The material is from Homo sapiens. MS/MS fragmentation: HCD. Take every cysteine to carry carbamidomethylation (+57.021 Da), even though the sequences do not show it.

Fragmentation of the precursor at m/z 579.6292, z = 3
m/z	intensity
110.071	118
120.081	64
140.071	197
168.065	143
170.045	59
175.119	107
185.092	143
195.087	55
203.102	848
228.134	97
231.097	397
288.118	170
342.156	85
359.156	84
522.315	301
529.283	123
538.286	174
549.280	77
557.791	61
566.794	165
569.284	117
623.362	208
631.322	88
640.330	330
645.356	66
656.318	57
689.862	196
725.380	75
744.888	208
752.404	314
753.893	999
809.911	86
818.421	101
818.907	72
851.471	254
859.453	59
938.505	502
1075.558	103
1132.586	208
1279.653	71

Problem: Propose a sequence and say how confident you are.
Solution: TEGAVFGHSVETPHIR, 99%

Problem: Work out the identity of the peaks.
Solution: H immonium = 110.071, F immonium = 120.081, y1 = 175.119, int GH = 195.087, a2 = 203.102, int GAV = 228.134, b2 = 231.097, b3 = 288.118, int FGH = 342.156, b4 = 359.156, y4 = 522.315, y9-18(2+) = 529.283, y9(2+) = 538.286, y10-18(2+) = 557.791, y10(2+) = 566.794, y5 = 623.362, y11-18(2+) = 631.322, y11(2+) = 640.330, y12(2+) = 689.862, y13(2+) = 725.380, y14-18(2+) = 744.888, y6 = 752.404, y14(2+) = 753.893, y15(2+) = 818.421, y7 = 851.471, y8 = 938.505, y9 = 1075.558, y10 = 1132.586, y11 = 1279.653